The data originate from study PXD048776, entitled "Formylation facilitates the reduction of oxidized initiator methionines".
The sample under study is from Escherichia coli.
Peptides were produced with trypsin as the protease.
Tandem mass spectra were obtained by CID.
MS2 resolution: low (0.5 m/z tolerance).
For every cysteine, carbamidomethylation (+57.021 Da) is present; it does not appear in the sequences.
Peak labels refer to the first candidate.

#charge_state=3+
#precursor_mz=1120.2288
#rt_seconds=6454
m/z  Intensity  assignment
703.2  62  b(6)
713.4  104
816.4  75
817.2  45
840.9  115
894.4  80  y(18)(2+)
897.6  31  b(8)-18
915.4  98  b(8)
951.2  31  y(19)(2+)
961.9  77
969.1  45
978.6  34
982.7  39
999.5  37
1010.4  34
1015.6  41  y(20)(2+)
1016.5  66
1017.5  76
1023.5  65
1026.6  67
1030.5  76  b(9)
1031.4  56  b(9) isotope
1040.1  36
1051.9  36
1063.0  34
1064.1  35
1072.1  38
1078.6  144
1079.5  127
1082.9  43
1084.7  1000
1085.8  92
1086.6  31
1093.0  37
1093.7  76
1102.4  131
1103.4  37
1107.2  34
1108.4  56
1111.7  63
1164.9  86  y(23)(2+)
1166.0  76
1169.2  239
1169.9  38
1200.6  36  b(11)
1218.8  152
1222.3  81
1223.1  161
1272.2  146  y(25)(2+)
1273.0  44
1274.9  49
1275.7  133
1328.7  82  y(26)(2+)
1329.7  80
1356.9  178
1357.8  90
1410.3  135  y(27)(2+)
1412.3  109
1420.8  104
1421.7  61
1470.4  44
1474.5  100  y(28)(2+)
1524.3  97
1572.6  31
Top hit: IAQVQYLVDGLEEIGVVCQQAGGH[Oxidation]AAFVDAGK - outside chance, 30%